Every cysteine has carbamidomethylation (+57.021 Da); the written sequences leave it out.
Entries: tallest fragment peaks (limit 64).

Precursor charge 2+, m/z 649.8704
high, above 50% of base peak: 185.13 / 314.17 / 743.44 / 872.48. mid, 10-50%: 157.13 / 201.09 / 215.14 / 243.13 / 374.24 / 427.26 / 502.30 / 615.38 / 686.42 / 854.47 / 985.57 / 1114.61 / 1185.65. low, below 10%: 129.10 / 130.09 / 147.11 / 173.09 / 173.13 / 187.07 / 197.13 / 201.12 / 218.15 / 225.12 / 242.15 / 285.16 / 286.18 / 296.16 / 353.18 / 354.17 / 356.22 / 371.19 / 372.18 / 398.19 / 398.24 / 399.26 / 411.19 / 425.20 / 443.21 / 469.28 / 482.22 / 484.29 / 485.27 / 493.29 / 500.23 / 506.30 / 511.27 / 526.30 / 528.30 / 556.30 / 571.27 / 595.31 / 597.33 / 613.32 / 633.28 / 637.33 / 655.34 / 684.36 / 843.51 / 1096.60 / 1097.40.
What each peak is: 147.11 is y1, 218.15 is y2, 374.24 is y3, 502.30 is y4, 615.38 is y5, 686.42 is y6, 743.44 is y7, 872.48 is y8, 985.57 is y9, 493.29 is y9 2+, 1114.61 is y10, 1185.65 is y11, 185.13 is b2, 314.17 is b3, 427.26 is b4, 556.30 is b5, 613.32 is b6, 684.36 is b7, 129.10 is y1-H2O, 130.09 is y1-NH3, 201.12 is y2-NH3, 485.27 is y4-NH3, 854.47 is y8-H2O, 484.29 is y9-H2O 2+, 1096.60 is y10-H2O, 296.16 is b3-H2O, 595.31 is b6-H2O, 157.13 is a2, 286.18 is a3, 399.26 is a4, 528.30 is a5, 173.09 is internal AE-CO, 187.07 is internal EG, 201.09 is internal AE, 215.14 is internal EL-CO, 225.12 is internal EL-H2O, 242.15 is internal LQ, 243.13 is internal EL, 285.16 is internal QK[Formyl], 354.17 is internal ELE-H2O, 371.19 is internal LEGA, 372.18 is internal ELE, 398.24 is internal LQK[Formyl], 443.21 is internal AELE, 469.28 is internal ALQK[Formyl]
Peptide candidates:
#1 LAELEGALQK[Formyl]AK (confidence 0.90)
Mods: formylation on K10
Mass error: +1.6 ppm
Matched intensity: 92%
Measured neutral mass: 1297.726 Da
Residues whose order the peaks leave open: none

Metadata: The sample was sourced from Homo sapiens. Experimental condition: material: laser-microdissected glomeruli from FFPE kidney allograft biopsy. The proteins underwent trypsin digestion. What were the spectra measured on? Orbitrap Fusion Lumos.